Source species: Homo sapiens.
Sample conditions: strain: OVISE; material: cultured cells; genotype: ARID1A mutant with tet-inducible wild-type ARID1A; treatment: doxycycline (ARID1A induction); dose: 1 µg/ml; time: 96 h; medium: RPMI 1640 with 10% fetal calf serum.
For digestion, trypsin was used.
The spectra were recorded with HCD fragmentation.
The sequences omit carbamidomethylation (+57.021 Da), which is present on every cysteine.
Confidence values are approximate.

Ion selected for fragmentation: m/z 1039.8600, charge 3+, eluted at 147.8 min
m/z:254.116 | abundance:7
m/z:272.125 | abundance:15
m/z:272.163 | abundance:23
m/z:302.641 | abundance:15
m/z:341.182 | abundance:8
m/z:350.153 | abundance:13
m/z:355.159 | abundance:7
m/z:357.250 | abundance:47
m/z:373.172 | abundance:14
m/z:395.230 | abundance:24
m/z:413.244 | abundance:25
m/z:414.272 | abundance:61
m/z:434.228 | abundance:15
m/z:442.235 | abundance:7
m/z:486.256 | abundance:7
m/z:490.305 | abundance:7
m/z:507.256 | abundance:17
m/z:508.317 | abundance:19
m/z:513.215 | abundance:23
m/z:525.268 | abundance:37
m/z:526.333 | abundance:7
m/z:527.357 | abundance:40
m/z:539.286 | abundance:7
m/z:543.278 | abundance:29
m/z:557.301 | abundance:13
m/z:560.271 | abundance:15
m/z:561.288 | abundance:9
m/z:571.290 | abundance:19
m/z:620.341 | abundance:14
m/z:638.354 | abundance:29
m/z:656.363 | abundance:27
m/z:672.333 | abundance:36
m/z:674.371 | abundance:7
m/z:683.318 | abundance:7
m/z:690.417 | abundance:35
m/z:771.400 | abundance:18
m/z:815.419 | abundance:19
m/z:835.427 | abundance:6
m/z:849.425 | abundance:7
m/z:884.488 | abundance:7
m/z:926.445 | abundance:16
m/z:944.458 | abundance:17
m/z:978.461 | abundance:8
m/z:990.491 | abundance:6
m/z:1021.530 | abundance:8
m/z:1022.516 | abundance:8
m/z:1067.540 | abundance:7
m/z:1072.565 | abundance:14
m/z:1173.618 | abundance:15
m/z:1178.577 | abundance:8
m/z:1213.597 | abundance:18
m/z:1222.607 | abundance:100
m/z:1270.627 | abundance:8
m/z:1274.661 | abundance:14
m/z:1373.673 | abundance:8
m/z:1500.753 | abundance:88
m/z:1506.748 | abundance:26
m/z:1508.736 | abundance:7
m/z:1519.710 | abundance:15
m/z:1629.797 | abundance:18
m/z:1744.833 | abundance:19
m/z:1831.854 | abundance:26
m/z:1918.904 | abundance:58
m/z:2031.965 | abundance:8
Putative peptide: AVTSTTIPTLTISSDEPETTTSLVTHSEAK (high, 99%)
Mods: none | Theoretical neutral mass: 3116.5612 Da | Precursor error: -1.0 ppm | Matched intensity: 47% | Bond coverage: 18 of 29 | From protein: Mucin-16 (MUC16, Q8WXI7) | Location: 11161-11190 | Stretches of unproven order: A1-T3, S4-T6, P8-T11, P17-E18, S27-K30
Peak identities: 272.163 b3+, 341.182 b4-H2O+, 434.228 y4+, 442.235 b5-H2O+, 486.256 y9++, 543.278 b6-H2O+, 561.288 b6+, 571.290 y5+, 656.363 b7-H2O+, 672.333 y6+, 674.371 b7+, 771.400 y7+, 884.488 y8+, 1072.565 y10+, 1173.618 y11+, 1213.597 y23-H2O++, 1222.607 y23++, 1270.627 y24-NH3++, 1274.661 y12+, 1500.753 y14+, 1629.797 y15+, 1744.833 y16+, 1831.854 y17+, 1918.904 y18+, 2031.965 y19+